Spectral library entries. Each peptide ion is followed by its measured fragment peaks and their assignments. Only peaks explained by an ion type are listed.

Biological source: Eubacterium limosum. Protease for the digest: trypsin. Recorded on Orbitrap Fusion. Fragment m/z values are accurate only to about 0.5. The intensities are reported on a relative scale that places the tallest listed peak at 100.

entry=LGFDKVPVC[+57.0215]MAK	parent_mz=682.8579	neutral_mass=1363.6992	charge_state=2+
productMz 349.14, rel_int 2.5, annotation y3
productMz 433.19, rel_int 17.8, annotation b4
productMz 434.20, rel_int 3.8, annotation b4+i
productMz 509.16, rel_int 7.5, annotation y4
productMz 561.24, rel_int 15.3, annotation b5
productMz 597.82, rel_int 16.1, annotation y10^2
productMz 642.34, rel_int 19.3, annotation b6-H2O
productMz 660.40, rel_int 57.7, annotation b6
productMz 661.56, rel_int 26.7, annotation b6+i
productMz 674.02, rel_int 25.0, annotation prec-H2O^2
productMz 705.31, rel_int 100.0, annotation y6
productMz 706.28, rel_int 25.7, annotation y6+i
productMz 729.37, rel_int 2.2, annotation a7
productMz 804.38, rel_int 31.5, annotation y7
productMz 805.44, rel_int 13.0, annotation y7+i
productMz 856.58, rel_int 4.5, annotation b8
productMz 932.56, rel_int 12.4, annotation y8
productMz 933.58, rel_int 5.7, annotation y8+i
productMz 1147.54, rel_int 4.7, annotation b10
productMz 1218.66, rel_int 8.7, annotation b11
productMz 1219.72, rel_int 3.8, annotation b11+i
END
Estimated confidence: 0.99

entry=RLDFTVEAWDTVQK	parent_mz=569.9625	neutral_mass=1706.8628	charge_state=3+
productMz 366.86, rel_int 12.1, annotation b6^2
productMz 374.20, rel_int 7.6, annotation y3
productMz 388.68, rel_int 27.0, annotation y6^2
productMz 424.31, rel_int 17.5, annotation y7^2
productMz 431.32, rel_int 39.5, annotation b7^2
productMz 457.75, rel_int 14.2, annotation b8-H2O^2
productMz 466.82, rel_int 100.0, annotation b8^2
productMz 475.36, rel_int 16.5, annotation y4
productMz 488.69, rel_int 12.7, annotation y8^2
productMz 550.83, rel_int 12.5, annotation b9-H2O^2
productMz 560.00, rel_int 57.4, annotation b9^2
productMz 564.00, rel_int 18.0, annotation prec-H2O^3
productMz 590.31, rel_int 32.9, annotation y5
productMz 591.36, rel_int 10.7, annotation y5+i
productMz 615.26, rel_int 15.7, annotation b5-H2O
productMz 617.36, rel_int 18.9, annotation b10^2
productMz 633.36, rel_int 13.2, annotation b5
productMz 668.02, rel_int 21.2, annotation b11^2
productMz 708.37, rel_int 15.4, annotation b12-H2O^2
productMz 717.61, rel_int 29.2, annotation b12^2
productMz 732.36, rel_int 22.0, annotation b6
productMz 733.37, rel_int 10.0, annotation b6+i
productMz 772.54, rel_int 21.6, annotation b13-H2O^2
productMz 776.33, rel_int 57.5, annotation y6
productMz 781.47, rel_int 78.2, annotation b13^2
productMz 847.31, rel_int 17.6, annotation y7
productMz 848.46, rel_int 6.5, annotation y7+i
productMz 861.43, rel_int 24.7, annotation b7
productMz 862.48, rel_int 14.4, annotation b7+i
productMz 932.39, rel_int 14.9, annotation b8
productMz 976.48, rel_int 7.4, annotation y8
END
Estimated confidence: 0.99